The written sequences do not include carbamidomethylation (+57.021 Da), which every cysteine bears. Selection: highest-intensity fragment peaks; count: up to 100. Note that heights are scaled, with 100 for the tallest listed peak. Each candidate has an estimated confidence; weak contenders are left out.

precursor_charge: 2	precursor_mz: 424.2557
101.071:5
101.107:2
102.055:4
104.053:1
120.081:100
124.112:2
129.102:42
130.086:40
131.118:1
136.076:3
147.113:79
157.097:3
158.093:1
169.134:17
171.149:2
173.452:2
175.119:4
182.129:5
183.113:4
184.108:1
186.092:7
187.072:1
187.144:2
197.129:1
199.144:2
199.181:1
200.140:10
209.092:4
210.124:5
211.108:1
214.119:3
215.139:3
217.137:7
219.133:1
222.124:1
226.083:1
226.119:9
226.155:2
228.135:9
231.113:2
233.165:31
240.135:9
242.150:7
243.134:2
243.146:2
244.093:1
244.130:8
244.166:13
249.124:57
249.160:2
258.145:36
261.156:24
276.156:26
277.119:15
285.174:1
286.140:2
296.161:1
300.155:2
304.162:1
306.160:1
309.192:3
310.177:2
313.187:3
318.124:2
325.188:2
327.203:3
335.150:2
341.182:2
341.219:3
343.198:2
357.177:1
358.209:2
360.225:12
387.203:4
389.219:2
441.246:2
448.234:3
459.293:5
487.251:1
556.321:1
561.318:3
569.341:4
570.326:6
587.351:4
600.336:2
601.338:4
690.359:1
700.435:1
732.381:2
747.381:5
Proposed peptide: FIQVVNK (confident, 99%)
Formula: C40H66N10O10
Precursor mass error: +0.6 ppm
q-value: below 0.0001
Species: Fusobacterium nucleatum
Precursor neutral mass: 846.497 Da
Fragment annotation:
| m/z | ion |
|---|---|
| 147.113 | y1 |
| 360.225 | y3 |
| 459.293 | y4 |
| 700.435 | y6 |
| 389.219 | b3 |
| 587.351 | b5 |
| 129.102 | y1-H2O |
| 130.086 | y1-NH3 |
| 243.146 | y2-H2O |
| 244.130 | y2-NH3 |
| 343.198 | y3-NH3 |
| 569.341 | b5-H2O |
| 570.326 | b5-NH3 |
| 233.165 | a2 |
| 171.149 | int. VV-CO |
| 199.144 | int. VV |
| 200.140 | int. QV-CO |
| 214.119 | int. VN |
| 228.135 | int. QV |
| 242.150 | int. IQ |
| 313.187 | int. VVN |
| 327.203 | int. QVV |
| 341.219 | int. IQV |
| 441.246 | int. QVVN |
| 101.071 | imm(Q) |
| 101.107 | imm(K) |
| 120.081 | imm(F) |

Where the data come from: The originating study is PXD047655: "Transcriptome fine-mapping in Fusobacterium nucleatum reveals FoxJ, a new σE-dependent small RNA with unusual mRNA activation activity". Source species: Fusobacterium nucleatum subsp. nucleatum ATCC 23726. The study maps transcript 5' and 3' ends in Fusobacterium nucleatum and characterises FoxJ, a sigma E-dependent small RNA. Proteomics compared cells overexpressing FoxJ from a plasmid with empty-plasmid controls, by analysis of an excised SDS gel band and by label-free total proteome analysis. Recorded for this sample: strain: ATCC 23726; material: cells; genome: NZ_CP028109.1. The digestion used trypsin. How were the spectra acquired? On Orbitrap Fusion, using HCD.